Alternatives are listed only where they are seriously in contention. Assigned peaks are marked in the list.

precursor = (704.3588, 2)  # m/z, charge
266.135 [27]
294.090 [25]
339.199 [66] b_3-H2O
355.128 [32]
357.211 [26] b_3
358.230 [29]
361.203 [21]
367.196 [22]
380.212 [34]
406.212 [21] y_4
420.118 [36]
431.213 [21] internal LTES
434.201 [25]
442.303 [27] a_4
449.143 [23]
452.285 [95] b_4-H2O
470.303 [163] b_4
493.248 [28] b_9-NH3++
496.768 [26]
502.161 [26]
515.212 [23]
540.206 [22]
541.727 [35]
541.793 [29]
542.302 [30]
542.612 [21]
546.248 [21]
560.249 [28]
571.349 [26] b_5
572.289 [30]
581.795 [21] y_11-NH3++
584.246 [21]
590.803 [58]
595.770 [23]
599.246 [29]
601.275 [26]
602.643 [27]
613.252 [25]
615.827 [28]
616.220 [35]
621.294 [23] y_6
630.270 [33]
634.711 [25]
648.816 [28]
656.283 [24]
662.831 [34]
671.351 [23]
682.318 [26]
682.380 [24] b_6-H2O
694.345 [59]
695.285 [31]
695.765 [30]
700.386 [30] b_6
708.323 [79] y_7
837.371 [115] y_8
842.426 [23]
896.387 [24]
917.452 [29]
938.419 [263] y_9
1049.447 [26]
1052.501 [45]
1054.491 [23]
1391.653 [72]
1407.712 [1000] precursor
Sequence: LDKLTESQSGSSR
Confidence: very high
Modified residues: none
Theoretical neutral mass: 1406.7001 Da
Error: +2.1 ppm
Intensity explained: 59%
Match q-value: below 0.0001
Protein match: Endoglucanase E (CCNA_02538, A0A0H3CAX0)
Position in protein: 102-114
Observed mass: 1406.703 Da
Residues the ladder does not order: L1-K3, Q8-S9, G10-R13

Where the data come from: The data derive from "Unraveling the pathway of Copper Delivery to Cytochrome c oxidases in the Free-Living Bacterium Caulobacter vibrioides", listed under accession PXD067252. The biological source of the sample is Caulobacter vibrioides NA1000. The enzyme used for digestion was trypsin. Mass spectrometer used: timsTOF Pro.